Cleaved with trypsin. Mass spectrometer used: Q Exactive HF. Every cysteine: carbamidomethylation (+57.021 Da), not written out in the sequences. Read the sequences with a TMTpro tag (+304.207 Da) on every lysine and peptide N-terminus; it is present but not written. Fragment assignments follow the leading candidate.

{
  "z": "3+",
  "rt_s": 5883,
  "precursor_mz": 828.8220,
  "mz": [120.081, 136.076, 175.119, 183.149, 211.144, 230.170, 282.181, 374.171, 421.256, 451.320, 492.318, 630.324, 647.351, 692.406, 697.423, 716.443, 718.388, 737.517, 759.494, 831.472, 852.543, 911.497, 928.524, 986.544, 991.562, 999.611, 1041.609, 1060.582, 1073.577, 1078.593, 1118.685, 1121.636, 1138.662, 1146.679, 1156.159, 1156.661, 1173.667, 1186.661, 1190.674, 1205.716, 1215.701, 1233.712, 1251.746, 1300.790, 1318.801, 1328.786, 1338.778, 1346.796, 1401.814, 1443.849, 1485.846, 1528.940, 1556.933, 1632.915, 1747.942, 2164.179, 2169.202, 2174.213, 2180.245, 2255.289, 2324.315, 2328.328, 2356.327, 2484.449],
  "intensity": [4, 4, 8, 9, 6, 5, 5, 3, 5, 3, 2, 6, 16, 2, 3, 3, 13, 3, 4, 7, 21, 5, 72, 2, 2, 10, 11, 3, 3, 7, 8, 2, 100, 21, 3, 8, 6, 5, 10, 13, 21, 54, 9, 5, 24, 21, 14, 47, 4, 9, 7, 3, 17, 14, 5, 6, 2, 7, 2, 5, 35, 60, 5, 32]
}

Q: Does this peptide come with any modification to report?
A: No, there is none to report.

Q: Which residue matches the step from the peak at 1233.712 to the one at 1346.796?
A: A residue mass of 113.084, that of leucine or isoleucine (L/I), matches the observed gap of 113.084.

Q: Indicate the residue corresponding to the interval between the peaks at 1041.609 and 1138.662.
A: The observed gap, 97.053, agrees with the residue mass of proline (P), 97.053.

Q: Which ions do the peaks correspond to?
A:
175.119,y1+ +R
421.256,y3+ +FV
647.351,y5+ +PE
718.388,y6+ +A
831.472,y7+ +L
928.524,y8+ +P
1041.609,y9+ +L
1138.662,y10+ +P
1251.746,y11+ +L
1338.778,y12+ +S
1485.846,y13+ +F
1632.915,y14+ +F
1747.942,y15+ +D
737.517,b1+ +K
852.543,b2+ +D
999.611,b3+ +F
1146.679,b4+ +F
1233.712,b5+ +S
1346.796,b6+ +L
1443.849,b7+ +P
1556.933,b8+ +L
630.324,y5-NH3+
911.497,y8-NH3+
1121.636,y10-NH3+
1215.701,b5-H2O+
1328.786,b6-H2O+
1118.685,a4+
1205.716,a5+
1318.801,a6+
1528.940,a8+
2484.449,prec+
183.149,int(LP-CO)
211.144,int(LP)
282.181,int(PLA)
374.171,int(PEF)
492.318,int(PLPLA)
120.081,imm(F)

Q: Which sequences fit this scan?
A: KDFFSLPLPLAPEFVR
Posterior probability: 99%

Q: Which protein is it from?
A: BMP/retinoic acid-inducible neural-specific protein 2 (Brinp2, Q8K1M8), residues 105 to 120.

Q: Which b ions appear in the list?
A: b1, b2, b3, b4, b5, b6, b7 and b8.